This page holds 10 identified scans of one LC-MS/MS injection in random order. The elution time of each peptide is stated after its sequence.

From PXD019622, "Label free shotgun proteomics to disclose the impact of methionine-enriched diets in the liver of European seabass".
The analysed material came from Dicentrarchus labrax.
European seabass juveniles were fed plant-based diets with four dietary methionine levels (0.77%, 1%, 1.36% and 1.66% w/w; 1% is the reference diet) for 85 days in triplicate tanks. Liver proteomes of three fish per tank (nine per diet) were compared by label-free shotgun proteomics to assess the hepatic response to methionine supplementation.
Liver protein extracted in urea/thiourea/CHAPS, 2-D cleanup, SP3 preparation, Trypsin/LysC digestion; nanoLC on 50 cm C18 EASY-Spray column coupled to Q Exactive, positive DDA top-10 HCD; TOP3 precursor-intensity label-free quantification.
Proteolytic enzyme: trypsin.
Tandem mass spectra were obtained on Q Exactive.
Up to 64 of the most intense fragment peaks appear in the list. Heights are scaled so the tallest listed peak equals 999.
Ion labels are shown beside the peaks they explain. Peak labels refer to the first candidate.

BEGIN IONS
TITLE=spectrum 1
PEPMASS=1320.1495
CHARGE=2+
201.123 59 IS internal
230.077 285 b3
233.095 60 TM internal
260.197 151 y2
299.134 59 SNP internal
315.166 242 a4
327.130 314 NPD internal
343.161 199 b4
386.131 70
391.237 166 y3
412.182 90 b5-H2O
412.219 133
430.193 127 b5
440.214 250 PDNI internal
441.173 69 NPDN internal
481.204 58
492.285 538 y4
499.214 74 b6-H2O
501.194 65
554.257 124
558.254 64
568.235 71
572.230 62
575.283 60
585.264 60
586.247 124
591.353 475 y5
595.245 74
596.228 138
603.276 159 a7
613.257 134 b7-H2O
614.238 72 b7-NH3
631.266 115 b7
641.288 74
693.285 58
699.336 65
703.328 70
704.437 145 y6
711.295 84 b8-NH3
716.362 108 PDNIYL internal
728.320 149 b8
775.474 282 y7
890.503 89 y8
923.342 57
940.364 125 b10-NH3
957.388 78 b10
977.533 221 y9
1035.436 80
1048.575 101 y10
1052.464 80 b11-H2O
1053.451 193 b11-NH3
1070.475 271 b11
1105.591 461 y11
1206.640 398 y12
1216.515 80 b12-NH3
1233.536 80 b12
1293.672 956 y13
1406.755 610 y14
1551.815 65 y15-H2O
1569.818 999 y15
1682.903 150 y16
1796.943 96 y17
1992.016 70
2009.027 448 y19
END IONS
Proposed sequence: DGGISSNPDNIYLSTGASDAIVTMLK
Probability: 99%
Elution time: 144.4 minutes

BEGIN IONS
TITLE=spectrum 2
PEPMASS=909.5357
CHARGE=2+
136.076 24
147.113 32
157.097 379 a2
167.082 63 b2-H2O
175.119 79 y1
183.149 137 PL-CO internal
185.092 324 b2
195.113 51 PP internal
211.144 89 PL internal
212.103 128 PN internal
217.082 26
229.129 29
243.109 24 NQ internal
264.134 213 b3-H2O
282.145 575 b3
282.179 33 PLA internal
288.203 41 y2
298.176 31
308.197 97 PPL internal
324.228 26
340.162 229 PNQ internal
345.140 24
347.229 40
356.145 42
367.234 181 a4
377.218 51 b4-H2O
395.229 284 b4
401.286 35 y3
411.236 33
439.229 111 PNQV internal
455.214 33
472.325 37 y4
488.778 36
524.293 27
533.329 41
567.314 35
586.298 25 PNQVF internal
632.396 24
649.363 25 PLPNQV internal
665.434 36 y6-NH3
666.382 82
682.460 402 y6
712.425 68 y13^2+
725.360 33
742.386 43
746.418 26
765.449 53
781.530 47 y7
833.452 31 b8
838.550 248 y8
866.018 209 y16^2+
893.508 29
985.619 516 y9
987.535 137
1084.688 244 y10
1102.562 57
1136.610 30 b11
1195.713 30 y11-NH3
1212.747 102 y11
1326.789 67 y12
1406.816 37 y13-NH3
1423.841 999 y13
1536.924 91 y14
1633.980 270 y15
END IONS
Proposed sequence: SPPLPNQVFGVPLALLR
Probability: 99%
Elution time: 144.7 minutes

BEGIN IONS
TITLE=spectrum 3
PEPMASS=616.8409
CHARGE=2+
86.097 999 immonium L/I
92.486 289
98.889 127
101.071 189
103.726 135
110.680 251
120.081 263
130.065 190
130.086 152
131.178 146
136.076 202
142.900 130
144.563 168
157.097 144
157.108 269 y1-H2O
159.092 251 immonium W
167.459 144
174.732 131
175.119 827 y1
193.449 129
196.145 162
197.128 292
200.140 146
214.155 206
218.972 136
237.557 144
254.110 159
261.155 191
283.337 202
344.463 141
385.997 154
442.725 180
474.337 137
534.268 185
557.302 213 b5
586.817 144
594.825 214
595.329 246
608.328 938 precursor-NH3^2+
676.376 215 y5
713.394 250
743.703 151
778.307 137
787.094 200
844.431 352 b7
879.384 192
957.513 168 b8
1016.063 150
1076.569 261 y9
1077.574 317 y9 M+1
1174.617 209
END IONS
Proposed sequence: RATVETWLTR
Probability: 99%
Elution time: 51.0 minutes

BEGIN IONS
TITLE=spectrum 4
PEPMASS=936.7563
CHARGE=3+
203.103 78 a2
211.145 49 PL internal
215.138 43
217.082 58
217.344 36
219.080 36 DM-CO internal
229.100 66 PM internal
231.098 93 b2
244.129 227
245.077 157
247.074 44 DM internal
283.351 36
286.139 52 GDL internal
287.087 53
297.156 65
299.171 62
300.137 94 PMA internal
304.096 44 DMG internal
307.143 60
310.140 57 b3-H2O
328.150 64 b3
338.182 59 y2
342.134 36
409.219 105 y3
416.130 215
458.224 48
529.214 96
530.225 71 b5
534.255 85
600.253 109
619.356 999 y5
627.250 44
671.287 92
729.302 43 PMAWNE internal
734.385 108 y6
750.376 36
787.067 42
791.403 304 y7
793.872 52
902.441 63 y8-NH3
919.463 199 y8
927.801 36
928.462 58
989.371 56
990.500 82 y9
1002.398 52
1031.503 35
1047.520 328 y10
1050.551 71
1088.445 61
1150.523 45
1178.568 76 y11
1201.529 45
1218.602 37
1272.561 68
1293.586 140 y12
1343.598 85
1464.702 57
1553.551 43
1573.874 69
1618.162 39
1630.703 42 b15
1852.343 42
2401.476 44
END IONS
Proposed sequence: TEPMAWNETGDLGLDMGAQGDPLAYR
Probability: 99%
Elution time: 136.1 minutes

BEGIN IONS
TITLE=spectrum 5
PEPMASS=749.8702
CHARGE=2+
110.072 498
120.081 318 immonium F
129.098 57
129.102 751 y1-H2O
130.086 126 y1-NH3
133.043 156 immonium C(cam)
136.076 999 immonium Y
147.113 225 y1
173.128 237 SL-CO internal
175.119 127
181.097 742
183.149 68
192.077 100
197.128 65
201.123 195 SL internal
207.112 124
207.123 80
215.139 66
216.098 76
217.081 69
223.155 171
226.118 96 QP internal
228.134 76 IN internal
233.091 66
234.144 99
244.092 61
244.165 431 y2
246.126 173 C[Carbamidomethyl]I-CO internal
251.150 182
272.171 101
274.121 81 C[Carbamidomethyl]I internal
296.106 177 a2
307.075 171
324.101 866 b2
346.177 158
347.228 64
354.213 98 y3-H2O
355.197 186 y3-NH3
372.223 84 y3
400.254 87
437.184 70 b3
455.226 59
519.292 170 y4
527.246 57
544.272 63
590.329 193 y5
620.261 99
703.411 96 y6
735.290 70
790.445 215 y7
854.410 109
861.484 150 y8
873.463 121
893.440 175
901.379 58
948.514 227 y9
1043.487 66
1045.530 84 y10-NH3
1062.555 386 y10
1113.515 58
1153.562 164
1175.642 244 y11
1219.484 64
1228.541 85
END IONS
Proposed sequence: YC[Carbamidomethyl]INSASLAFQPK
Probability: 99%
Elution time: 80.7 minutes

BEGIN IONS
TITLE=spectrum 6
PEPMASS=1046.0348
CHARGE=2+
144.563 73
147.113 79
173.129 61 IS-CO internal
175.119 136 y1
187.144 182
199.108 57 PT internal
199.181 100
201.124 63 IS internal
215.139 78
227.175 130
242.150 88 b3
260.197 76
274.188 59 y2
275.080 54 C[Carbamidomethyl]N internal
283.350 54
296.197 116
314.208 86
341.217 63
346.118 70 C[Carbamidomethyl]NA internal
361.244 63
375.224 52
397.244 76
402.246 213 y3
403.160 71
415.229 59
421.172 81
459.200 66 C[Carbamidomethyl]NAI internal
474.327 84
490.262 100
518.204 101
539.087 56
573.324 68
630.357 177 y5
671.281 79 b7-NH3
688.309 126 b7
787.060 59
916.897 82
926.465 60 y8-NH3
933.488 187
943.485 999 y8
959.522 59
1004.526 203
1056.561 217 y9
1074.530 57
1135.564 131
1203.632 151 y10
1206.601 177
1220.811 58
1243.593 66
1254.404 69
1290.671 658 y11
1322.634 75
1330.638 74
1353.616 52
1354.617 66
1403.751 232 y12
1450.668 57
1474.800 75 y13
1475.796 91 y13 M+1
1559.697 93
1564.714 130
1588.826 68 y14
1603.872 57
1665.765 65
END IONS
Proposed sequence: VAATC[Carbamidomethyl]NAISFIPTDLDQVR
Probability: 99%
Elution time: 121.1 minutes

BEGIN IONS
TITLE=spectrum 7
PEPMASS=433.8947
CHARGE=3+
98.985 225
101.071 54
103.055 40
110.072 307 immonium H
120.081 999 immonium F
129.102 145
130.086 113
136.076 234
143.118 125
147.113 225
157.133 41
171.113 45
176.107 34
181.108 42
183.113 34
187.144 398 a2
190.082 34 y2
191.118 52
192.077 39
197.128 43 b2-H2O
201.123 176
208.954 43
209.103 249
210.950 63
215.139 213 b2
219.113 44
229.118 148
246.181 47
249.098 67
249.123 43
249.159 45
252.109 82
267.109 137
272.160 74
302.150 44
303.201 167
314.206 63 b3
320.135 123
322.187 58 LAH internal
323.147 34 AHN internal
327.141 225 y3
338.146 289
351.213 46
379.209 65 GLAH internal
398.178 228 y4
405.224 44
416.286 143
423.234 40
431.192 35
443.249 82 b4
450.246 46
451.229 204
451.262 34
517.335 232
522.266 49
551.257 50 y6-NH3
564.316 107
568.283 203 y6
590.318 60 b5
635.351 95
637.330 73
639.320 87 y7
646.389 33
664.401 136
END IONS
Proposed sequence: TLVEFAAGLAHNG
Probability: 99%
Elution time: 103.3 minutes

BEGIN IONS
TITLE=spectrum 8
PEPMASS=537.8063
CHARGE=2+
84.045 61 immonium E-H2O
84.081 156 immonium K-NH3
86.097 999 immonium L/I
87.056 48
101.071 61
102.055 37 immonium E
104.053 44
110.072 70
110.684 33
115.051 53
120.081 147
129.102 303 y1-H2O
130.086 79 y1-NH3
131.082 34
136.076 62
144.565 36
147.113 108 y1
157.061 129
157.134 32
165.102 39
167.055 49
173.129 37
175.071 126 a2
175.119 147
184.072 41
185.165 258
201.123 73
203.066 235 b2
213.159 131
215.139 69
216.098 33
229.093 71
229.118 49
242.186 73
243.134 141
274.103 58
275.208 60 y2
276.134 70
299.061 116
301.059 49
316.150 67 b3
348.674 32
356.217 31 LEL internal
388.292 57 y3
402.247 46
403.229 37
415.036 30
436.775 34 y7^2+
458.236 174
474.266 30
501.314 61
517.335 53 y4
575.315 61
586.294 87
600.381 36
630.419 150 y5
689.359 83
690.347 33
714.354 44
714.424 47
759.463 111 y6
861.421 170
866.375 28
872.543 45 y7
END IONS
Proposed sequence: SDLELELKK
Probability: 99%
Probably mixed in: VIFQQPGER, charge 2, m/z 537.29; its peaks: y1 = 175.119 | b2 = 213.159 | y4 = 458.236 | y5 = 586.294 | y6 = 714.354 | y7 = 861.421
Elution time: 40.7 minutes

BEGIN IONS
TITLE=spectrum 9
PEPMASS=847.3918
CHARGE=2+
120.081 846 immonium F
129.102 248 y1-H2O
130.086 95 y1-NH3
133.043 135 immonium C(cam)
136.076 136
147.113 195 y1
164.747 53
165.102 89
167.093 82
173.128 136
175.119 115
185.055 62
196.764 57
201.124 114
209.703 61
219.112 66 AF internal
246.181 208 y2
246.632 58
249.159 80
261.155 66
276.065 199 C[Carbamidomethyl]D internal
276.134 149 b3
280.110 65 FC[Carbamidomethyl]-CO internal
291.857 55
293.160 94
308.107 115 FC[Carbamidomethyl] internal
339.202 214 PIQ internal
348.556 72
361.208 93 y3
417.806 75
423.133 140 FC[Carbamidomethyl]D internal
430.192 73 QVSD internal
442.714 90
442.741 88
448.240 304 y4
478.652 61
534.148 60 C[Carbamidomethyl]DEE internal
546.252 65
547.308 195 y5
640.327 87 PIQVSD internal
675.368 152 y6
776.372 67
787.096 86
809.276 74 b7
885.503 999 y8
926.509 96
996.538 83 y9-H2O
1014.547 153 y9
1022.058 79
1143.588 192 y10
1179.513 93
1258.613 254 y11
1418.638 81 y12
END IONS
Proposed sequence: GAFC[Carbamidomethyl]DEEPIQVSDVK
Probability: 99%
Elution time: 75.3 minutes

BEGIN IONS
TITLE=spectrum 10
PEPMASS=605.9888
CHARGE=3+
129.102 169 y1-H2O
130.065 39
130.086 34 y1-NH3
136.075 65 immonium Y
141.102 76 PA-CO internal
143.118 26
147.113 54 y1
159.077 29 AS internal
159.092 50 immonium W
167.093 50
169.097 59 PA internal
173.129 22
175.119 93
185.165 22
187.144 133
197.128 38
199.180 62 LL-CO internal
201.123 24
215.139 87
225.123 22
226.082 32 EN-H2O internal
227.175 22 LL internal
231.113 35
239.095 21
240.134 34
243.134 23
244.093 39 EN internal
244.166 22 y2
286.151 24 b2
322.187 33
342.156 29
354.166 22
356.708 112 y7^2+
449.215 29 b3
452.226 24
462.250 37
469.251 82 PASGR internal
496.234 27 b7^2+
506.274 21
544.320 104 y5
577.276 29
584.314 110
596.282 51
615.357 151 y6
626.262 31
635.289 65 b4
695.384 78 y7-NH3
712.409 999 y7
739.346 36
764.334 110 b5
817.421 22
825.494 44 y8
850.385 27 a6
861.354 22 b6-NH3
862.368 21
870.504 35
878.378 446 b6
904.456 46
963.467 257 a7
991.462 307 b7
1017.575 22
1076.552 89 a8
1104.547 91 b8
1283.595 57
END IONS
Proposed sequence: REYWENLLPASGRPK
Probability: 99%
Elution time: 72.0 minutes